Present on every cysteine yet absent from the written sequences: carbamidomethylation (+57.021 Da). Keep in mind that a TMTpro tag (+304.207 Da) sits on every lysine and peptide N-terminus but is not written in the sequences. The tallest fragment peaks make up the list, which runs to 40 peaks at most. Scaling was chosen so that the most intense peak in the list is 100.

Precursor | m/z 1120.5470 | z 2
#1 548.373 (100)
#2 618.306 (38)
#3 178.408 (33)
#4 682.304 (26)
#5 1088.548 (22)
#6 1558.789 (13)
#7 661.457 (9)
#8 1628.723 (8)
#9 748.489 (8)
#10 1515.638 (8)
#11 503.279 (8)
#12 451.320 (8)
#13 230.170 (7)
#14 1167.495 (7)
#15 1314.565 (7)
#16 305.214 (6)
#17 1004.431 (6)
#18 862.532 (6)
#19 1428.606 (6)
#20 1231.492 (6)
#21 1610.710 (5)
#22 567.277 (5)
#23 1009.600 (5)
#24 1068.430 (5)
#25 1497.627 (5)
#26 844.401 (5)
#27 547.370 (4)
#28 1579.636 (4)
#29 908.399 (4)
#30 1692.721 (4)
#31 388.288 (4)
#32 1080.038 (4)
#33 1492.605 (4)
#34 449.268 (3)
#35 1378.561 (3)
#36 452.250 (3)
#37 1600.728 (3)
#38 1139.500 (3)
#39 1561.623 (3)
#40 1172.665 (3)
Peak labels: 305.21 [cleaved tag], 451.32 [y1], 452.25 [b1], 503.28 [b2-CH4SO], 548.37 [y2], 567.28 [b2], 618.31 [b3-CH4SO], 661.46 [y3], 682.30 [b3], 748.49 [y4], 844.40 [b5-CH4SO], 862.53 [y5], 908.40 [b5], 1004.43 [b6-CH4SO], 1009.60 [y6], 1068.43 [b6], 1088.55 [prec-CH4SO(2+)], 1167.50 [b7-CH4SO], 1172.67 [y7], 1231.49 [b7], 1314.57 [b8-CH4SO], 1378.56 [b8], 1428.61 [b9-CH4SO], 1492.61 [b9], 1515.64 [b10-CH4SO], 1558.79 [y10], 1561.62 [b10-H2O], 1579.64 [b10], 1628.72 [b11-CH4SO], 1692.72 [b11]
Call: M[Oxidation]DDPECYFNSLPK (prob. 0.99)
Explained intensity: 83%
Backbone bonds with an ion: 11 of 12
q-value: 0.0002
Protein's organism: Homo sapiens
Precursor neutral mass: 2239.079 Da

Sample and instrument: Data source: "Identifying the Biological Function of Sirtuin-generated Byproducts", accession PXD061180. Source organism: Homo sapiens. Experimental condition: strain: HCT116; material: cell lysate; extract: soluble fraction after 48-58 °C heat gradient; multiplexed treatments: water control, O-acetyl-ADP-ribose, ADP-ribose, nicotinamide, NAD, AMP (1 mM each). The proteins had been digested by trypsin. These are HCD spectra acquired on Orbitrap Fusion Lumos.